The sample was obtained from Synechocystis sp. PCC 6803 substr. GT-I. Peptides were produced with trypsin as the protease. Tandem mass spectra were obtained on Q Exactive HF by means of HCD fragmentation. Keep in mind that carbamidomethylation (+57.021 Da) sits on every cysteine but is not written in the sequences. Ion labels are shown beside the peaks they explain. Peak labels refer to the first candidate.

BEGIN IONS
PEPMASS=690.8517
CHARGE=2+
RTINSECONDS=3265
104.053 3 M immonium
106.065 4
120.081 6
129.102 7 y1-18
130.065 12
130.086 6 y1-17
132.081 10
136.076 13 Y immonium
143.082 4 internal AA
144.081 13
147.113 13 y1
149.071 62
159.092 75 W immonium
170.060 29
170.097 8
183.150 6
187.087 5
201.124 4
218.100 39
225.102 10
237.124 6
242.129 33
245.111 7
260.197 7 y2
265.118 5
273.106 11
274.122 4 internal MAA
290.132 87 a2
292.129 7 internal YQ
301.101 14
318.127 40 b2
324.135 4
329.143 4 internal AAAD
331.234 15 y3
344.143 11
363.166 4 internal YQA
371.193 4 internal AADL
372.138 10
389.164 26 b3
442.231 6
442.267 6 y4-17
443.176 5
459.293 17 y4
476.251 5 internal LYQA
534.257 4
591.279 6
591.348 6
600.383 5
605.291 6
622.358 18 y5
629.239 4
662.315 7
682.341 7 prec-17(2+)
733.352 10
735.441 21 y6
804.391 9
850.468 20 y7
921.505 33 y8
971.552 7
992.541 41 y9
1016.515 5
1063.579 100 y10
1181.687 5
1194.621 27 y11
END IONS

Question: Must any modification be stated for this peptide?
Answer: No, there is none to report.

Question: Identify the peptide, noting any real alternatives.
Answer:
* WMAAADLYQALK | confident

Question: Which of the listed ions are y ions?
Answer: y1, y2, y3, y4, y5, y6, y7, y8, y9, y10 and y11.

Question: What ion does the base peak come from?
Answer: The annotation at m/z 1063.579 is y10, which stands for the last 10 residues (AAADLYQALK), charge 1+.